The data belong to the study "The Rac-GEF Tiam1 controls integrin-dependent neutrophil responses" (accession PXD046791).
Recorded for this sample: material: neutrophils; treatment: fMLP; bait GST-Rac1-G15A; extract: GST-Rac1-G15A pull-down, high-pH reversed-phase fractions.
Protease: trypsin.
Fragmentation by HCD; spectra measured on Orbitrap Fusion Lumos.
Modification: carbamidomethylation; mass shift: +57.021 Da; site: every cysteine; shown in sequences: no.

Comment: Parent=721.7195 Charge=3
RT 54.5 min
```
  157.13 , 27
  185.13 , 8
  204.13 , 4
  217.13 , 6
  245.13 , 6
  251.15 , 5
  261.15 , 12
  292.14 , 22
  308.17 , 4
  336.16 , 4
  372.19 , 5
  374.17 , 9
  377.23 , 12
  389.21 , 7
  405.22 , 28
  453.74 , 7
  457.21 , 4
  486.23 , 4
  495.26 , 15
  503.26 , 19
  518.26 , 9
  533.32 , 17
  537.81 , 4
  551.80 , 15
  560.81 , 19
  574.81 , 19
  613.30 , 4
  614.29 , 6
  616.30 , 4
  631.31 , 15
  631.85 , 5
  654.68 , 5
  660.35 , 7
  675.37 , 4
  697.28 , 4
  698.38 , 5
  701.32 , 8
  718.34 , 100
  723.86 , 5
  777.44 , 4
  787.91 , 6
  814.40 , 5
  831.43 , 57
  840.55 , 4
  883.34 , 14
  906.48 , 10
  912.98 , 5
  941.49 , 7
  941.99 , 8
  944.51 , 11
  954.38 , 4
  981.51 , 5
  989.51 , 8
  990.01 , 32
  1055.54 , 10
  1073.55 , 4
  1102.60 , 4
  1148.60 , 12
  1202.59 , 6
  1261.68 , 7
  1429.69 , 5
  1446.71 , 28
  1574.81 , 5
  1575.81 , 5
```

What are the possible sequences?
1. ALPGHLKPFET[+27.9949]LLSQNQGGK, probability 0.90

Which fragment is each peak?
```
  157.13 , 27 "a2"
  185.13 , 8 "b2"
  204.13 , 4 "y2"
  217.13 , 6 "int. PF-CO"
  245.13 , 6 "int. PF"
  251.15 , 5 "int. HL"
  261.15 , 12 "y3"
  292.14 , 22 "int. PGH"
  308.17 , 4 "int. GHL"
  336.16 , 4 "unassigned"
  372.19 , 5 "y4-NH3"
  374.17 , 9 "int. PFE"
  377.23 , 12 "unassigned"
  389.21 , 7 "y4"
  405.22 , 28 "int. LPGH"
  453.74 , 7 "unassigned"
  457.21 , 4 "unassigned"
  486.23 , 4 "y5-NH3"
  495.26 , 15 "unassigned"
  503.26 , 19 "y5"
  518.26 , 9 "unassigned"
  533.32 , 17 "int. PGHLK"
  537.81 , 4 "unassigned"
  551.80 , 15 "unassigned"
  560.81 , 19 "unassigned"
  574.81 , 19 "unassigned"
  613.30 , 4 "unassigned"
  614.29 , 6 "y6-NH3"
  616.30 , 4 "int. PFET[+27.9949]L"
  631.31 , 15 "y6"
  631.85 , 5 "unassigned"
  654.68 , 5 "unassigned"
  660.35 , 7 "y18³⁺"
  675.37 , 4 "unassigned"
  697.28 , 4 "unassigned"
  698.38 , 5 "unassigned"
  701.32 , 8 "y7-NH3"
  718.34 , 100 "y7"
  723.86 , 5 "y13²⁺"
  777.44 , 4 "unassigned"
  787.91 , 6 "y14²⁺"
  814.40 , 5 "y8-NH3"
  831.43 , 57 "y8"
  840.55 , 4 "unassigned"
  883.34 , 14 "unassigned"
  906.48 , 10 "unassigned"
  912.98 , 5 "y16²⁺"
  941.49 , 7 "y17²⁺"
  941.99 , 8 "y17²⁺ M+1"
  944.51 , 11 "y9"
  954.38 , 4 "unassigned"
  981.51 , 5 "y18-NH3²⁺"
  989.51 , 8 "unassigned"
  990.01 , 32 "y18²⁺"
  1055.54 , 10 "y10-H2O"
  1073.55 , 4 "y10"
  1102.60 , 4 "unassigned"
  1148.60 , 12 "unassigned"
  1202.59 , 6 "y11"
  1261.68 , 7 "unassigned"
  1429.69 , 5 "y13-NH3"
  1446.71 , 28 "y13"
  1574.81 , 5 "y14"
  1575.81 , 5 "y14 M+1"
```